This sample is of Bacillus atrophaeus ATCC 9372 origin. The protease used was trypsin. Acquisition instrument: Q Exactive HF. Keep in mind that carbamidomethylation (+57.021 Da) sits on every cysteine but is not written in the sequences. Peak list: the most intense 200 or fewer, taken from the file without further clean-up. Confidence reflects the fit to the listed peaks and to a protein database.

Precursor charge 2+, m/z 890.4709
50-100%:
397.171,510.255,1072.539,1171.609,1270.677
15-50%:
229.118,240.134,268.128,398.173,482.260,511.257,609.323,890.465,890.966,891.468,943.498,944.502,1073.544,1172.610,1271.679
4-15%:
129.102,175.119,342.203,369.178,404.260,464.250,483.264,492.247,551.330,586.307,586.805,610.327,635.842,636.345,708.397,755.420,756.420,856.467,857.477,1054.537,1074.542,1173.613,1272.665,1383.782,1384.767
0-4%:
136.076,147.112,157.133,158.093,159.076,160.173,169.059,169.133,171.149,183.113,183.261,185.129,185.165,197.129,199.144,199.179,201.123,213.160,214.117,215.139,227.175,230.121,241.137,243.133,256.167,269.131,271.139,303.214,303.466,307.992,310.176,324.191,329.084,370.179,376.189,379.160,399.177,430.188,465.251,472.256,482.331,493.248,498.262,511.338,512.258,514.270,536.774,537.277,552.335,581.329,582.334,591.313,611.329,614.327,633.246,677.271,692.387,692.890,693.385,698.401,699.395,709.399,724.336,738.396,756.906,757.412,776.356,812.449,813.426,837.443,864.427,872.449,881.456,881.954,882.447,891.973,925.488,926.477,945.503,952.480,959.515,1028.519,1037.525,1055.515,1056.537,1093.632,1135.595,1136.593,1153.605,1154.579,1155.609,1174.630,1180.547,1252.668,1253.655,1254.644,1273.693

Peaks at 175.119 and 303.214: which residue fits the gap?
The match is lysine (K): gap 128.095, residue mass 128.095.

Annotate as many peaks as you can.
{"175.12": "y1 +R", "303.21": "y2 +K", "404.26": "y3 +T", "551.33": "y4 +F", "698.40": "y5 +F", "755.42": "y6 +G", "856.47": "y7 +T", "943.50": "y8 +S", "472.26": "y8^2+", "1072.54": "y9 +E", "536.77": "y9^2+", "1171.61": "y10 +V", "586.31": "y10^2+", "1270.68": "y11 +V", "635.84": "y11^2+", "692.39": "y12^2+ +I", "756.91": "y13^2+ +E", "169.06": "b2 +[Gln->pyro-Glu]-QG", "268.13": "b3 +V", "397.17": "b4 +E", "510.26": "b5 +I", "609.32": "b6 +V", "708.40": "b7 +V", "158.09": "y1-NH3", "738.40": "y6-NH3", "925.49": "y8-H2O", "926.48": "y8-NH3", "1054.54": "y9-H2O", "1055.52": "y9-NH3", "1153.61": "y10-H2O", "1154.58": "y10-NH3", "1252.67": "y11-H2O", "1253.66": "y11-NH3", "379.16": "b4-H2O", "492.25": "b5-H2O", "591.31": "b6-H2O", "240.13": "a3", "369.18": "a4", "482.26": "a5", "581.33": "a6", "881.46": "parent-H2O^2+", "890.47": "parent^2+", "159.08": "internal TG", "171.15": "internal VV-CO", "185.17": "internal IV-CO", "199.14": "internal VV", "201.12": "internal VE-CO", "213.16": "internal IV", "215.14": "internal EI-CO", "229.12": "internal VE", "243.13": "internal EI", "324.19": "internal VEI-H2O", "342.20": "internal VEI", "230.12": "internal VE isotope", "241.14": "a3 isotope", "269.13": "b3 isotope", "370.18": "a4 isotope", "398.17": "b4 isotope", "399.18": "b4 2nd isotope", "483.26": "a5 isotope", "493.25": "b5-H2O isotope", "511.26": "b5 isotope", "512.26": "b5 2nd isotope", "537.28": "y9^2+ isotope", "552.34": "y4 isotope", "582.33": "a6 isotope", "586.81": "y10^2+ isotope", "610.33": "b6 isotope", "611.33": "b6 2nd isotope", "636.35": "y11^2+ isotope", "692.89": "y12^2+ isotope", "709.40": "b7 isotope", "756.42": "y6 isotope", "757.41": "y13^2+ isotope", "857.48": "y7 isotope", "881.95": "parent-H2O^2+ isotope", "882.45": "parent-H2O^2+ 2nd isotope", "890.97": "parent^2+ isotope", "891.47": "parent^2+ 2nd isotope", "891.97": "parent^2+ 3rd isotope", "944.50": "y8 isotope", "945.50": "y8 2nd isotope", "1073.54": "y9 isotope", "1074.54": "y9 2nd isotope", "1172.61": "y10 isotope", "1173.61": "y10 2nd isotope", "1271.68": "y11 isotope"}

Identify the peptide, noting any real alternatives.
[Gln->pyro-Glu]-QGVEIVVESTGFFTKR
ID confidence: 0.99
Competing matches: none close

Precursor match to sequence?
m/z (calc) = 890.4674; error = +3.9 ppm.

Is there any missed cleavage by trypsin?
The missed-cleavage count is 1, with no cut after K15.

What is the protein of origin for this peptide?
Glyceraldehyde-3-phosphate dehydrogenase (BATR1942_14955, A0ABM5M1G9), residues 88 to 103.

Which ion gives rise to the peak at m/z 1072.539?
The ion y9 accounts for m/z 1072.539: the last 9 residues (ESTGFFTKR), charge 1+.